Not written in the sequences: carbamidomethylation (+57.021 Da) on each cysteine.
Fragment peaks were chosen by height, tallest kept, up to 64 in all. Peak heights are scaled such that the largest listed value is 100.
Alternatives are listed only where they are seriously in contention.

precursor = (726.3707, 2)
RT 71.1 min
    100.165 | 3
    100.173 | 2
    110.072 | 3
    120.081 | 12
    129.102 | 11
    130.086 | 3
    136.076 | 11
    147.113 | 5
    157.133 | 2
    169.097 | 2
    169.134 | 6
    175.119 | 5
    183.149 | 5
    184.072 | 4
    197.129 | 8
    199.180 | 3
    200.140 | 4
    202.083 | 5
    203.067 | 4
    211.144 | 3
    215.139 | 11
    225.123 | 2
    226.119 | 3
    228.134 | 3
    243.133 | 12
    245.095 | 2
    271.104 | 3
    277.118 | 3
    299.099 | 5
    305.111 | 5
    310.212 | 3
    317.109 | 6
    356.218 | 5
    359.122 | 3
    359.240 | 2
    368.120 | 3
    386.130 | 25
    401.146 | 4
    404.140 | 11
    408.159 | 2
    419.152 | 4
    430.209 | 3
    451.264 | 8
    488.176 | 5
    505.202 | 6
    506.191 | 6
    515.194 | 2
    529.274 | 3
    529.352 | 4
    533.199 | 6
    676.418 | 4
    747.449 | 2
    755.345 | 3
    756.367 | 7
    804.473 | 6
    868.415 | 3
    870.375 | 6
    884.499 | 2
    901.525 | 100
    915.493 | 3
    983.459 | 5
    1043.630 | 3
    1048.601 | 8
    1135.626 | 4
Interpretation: DSNSFPGAFGLALR
Chance of being right: 0.99
Other possibilities: none
Modified residues: none
Chemical formula: C65H98N18O20
Share of listed intensity explained: 55%
Bond coverage: 10 of 13
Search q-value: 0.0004
Protein's organism: Psylliodes chrysocephalus
Precursor neutral mass: 1450.727 Da
Order not shown by the fragments: D1-S2, G10-L11, A12-L13
Fragment matches:
    100.165 | 3 n/a
    100.173 | 2 n/a
    110.072 | 3 n/a
    120.081 | 12 immonium F
    129.102 | 11 n/a
    130.086 | 3 n/a
    136.076 | 11 n/a
    147.113 | 5 n/a
    157.133 | 2 n/a
    169.097 | 2 n/a
    169.134 | 6 n/a
    175.119 | 5 y1+
    183.149 | 5 n/a
    184.072 | 4 SN-H2O internal
    197.129 | 8 n/a
    199.180 | 3 n/a
    200.140 | 4 n/a
    202.083 | 5 SN internal
    203.067 | 4 b2+
    211.144 | 3 n/a
    215.139 | 11 n/a
    225.123 | 2 n/a
    226.119 | 3 PGA internal
    228.134 | 3 n/a
    243.133 | 12 n/a
    245.095 | 2 n/a
    271.104 | 3 n/a
    277.118 | 3 n/a
    299.099 | 5 b3-H2O+
    305.111 | 5 n/a
    310.212 | 3 n/a
    317.109 | 6 b3+
    356.218 | 5 n/a
    359.122 | 3 n/a
    359.240 | 2 y3+
    368.120 | 3 n/a
    386.130 | 25 b4-H2O+
    401.146 | 4 n/a
    404.140 | 11 b4+
    408.159 | 2 n/a
    419.152 | 4 n/a
    430.209 | 3 PGAFG internal
    451.264 | 8 y9++
    488.176 | 5 n/a
    505.202 | 6 n/a
    506.191 | 6 n/a
    515.194 | 2 n/a
    529.274 | 3 n/a
    529.352 | 4 y5+
    533.199 | 6 b5-H2O+
    676.418 | 4 y6+
    747.449 | 2 y7+
    755.345 | 3 n/a
    756.367 | 7 n/a
    804.473 | 6 y8+
    868.415 | 3 n/a
    870.375 | 6 n/a
    884.499 | 2 y9-NH3+
    901.525 | 100 y9+
    915.493 | 3 n/a
    983.459 | 5 n/a
    1043.630 | 3 n/a
    1048.601 | 8 y10+
    1135.626 | 4 y11+

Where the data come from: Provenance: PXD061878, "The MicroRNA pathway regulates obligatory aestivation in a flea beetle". Source organism: Psylliodes chrysocephalus. Recorded for this sample: material: whole body, adult females (pool of 4). Proteins were subjected to digestion with trypsin. The mass spectrometer used was Q Exactive, with HCD as the fragmentation method.